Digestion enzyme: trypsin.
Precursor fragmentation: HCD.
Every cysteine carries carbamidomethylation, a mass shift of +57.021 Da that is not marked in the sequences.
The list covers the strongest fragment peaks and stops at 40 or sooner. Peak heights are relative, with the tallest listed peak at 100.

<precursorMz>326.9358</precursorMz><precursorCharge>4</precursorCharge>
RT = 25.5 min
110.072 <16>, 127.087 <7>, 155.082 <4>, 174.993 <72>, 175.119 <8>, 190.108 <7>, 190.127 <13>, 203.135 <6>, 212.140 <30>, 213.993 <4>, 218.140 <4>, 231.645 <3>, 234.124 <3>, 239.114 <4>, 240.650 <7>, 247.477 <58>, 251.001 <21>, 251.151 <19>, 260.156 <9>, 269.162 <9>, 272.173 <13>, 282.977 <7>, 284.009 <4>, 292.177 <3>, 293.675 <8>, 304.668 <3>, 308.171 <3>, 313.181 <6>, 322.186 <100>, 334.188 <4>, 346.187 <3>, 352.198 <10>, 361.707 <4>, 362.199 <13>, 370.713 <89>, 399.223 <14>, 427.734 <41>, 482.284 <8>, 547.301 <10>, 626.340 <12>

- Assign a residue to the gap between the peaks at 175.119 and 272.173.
  It works out to 97.054, which fits proline (P) (residue mass 97.053).

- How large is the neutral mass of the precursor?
  The expression (m/z − 1.00728) × 4 evaluates to 1303.714 Da.

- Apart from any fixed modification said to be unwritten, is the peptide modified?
  No, there is none to report.

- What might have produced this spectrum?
  LHTVGGPGSARPR 99%

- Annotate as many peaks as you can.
  322.19: y6++
370.71: y7++
247.48: y7+++
427.73: y9++
251.15: b2
110.07: immonium H
399.22: y8++
272.17: y2
362.20: y7-NH3++
626.34: y6-NH3
547.30: b6-H2O
352.20: b3
482.28: y4-NH3
293.68: y5++
175.12: y1
127.09: GP-CO internal
313.18: y6-H2O++
334.19: b3-H2O
239.11: HT internal
155.08: GP internal
361.71: y7-H2O++